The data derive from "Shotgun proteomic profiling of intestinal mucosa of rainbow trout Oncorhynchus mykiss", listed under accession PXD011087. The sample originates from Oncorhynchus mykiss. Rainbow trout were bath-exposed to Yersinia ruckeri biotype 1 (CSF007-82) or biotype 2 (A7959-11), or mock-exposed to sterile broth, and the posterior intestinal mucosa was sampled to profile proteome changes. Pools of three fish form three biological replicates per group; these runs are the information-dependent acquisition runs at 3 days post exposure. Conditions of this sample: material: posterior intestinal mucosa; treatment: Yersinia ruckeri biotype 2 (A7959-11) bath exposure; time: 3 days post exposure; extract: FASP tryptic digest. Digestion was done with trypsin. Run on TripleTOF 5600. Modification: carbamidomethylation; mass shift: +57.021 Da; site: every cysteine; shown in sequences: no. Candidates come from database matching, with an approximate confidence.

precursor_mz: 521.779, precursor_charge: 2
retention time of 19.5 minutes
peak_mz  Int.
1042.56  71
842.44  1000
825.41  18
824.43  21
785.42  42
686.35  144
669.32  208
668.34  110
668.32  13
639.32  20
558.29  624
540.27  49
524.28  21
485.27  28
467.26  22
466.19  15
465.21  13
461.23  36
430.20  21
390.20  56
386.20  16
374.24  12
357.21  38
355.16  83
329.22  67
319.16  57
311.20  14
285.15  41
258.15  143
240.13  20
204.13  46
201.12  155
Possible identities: {"TVGVQPAADGK": "confident"}
Modifications: none
Chemical formula: C44H75N13O16
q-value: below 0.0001
Order not shown by the fragments: T1-V2, G10-K11
Peak assignments:
| m/z | ion |
|---|---|
| 842.44 | y9 |
| 558.29 | y6 |
| 669.32 | y7-NH3 |
| 201.12 | b2 |
| 686.35 | y7 |
| 258.15 | b3 |
| 668.34 | y7-H2O |
| 355.16 | internal PAAD |
| 1042.56 | parent |
| 329.22 | a4 |
| 319.16 | y3 |
| 390.20 | y4 |
| 204.13 | y2 |
| 785.42 | y8 |
| 285.15 | internal GVQ |
| 357.21 | b4 |
| 461.23 | y5 |
| 485.27 | b5 |
| 467.26 | b5-H2O |
| 824.43 | y9-H2O |
| 240.13 | b3-H2O |
| 825.41 | y9-NH3 |